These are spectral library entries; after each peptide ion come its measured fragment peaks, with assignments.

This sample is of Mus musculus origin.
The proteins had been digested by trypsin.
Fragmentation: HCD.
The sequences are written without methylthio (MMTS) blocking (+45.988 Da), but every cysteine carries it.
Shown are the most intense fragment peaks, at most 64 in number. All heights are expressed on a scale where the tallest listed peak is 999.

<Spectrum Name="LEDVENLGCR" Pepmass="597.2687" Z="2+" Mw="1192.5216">
<peakList>
<Peak mass="147.113" height="109"/>
<Peak mass="157.134" height="39"/>
<Peak mass="175.119" height="96" ann="y1+"/>
<Peak mass="178.229" height="72"/>
<Peak mass="183.113" height="52"/>
<Peak mass="185.165" height="560"/>
<Peak mass="187.108" height="39"/>
<Peak mass="199.108" height="38"/>
<Peak mass="201.123" height="93"/>
<Peak mass="213.160" height="317"/>
<Peak mass="215.139" height="266" ann="a2+"/>
<Peak mass="227.102" height="74"/>
<Peak mass="229.118" height="90"/>
<Peak mass="235.107" height="35"/>
<Peak mass="235.118" height="38"/>
<Peak mass="243.134" height="161" ann="b2+"/>
<Peak mass="251.102" height="28"/>
<Peak mass="251.150" height="28"/>
<Peak mass="260.197" height="224"/>
<Peak mass="263.103" height="111"/>
<Peak mass="353.182" height="28"/>
<Peak mass="357.068" height="33"/>
<Peak mass="358.161" height="146" ann="b3+"/>
<Peak mass="362.170" height="72"/>
<Peak mass="381.137" height="83" ann="y3+"/>
<Peak mass="429.236" height="28"/>
<Peak mass="448.215" height="178"/>
<Peak mass="475.255" height="64"/>
<Peak mass="475.773" height="32"/>
<Peak mass="479.262" height="35"/>
<Peak mass="482.777" height="494"/>
<Peak mass="491.217" height="38"/>
<Peak mass="494.221" height="48" ann="y4+"/>
<Peak mass="533.267" height="46"/>
<Peak mass="540.291" height="33"/>
<Peak mass="540.792" height="38"/>
<Peak mass="563.243" height="60"/>
<Peak mass="588.309" height="58"/>
<Peak mass="588.806" height="86"/>
<Peak mass="608.263" height="109" ann="y5+"/>
<Peak mass="620.264" height="453"/>
<Peak mass="625.366" height="64"/>
<Peak mass="631.284" height="30"/>
<Peak mass="658.873" height="33"/>
<Peak mass="659.125" height="35"/>
<Peak mass="661.367" height="28"/>
<Peak mass="682.884" height="198"/>
<Peak mass="683.136" height="214"/>
<Peak mass="705.357" height="197"/>
<Peak mass="719.333" height="330"/>
<Peak mass="737.306" height="251" ann="y6+"/>
<Peak mass="738.451" height="105"/>
<Peak mass="818.441" height="47"/>
<Peak mass="834.359" height="323"/>
<Peak mass="836.374" height="124" ann="y7+"/>
<Peak mass="867.491" height="45"/>
<Peak mass="895.159" height="30"/>
<Peak mass="909.515" height="33"/>
<Peak mass="933.467" height="41"/>
<Peak mass="951.402" height="566" ann="y8+"/>
<Peak mass="964.545" height="195"/>
<Peak mass="981.427" height="999"/>
<Peak mass="1062.438" height="34" ann="y9-H2O+"/>
<Peak mass="1080.442" height="146" ann="y9+"/>
</peakList>
</Spectrum>
Est. probability: 99%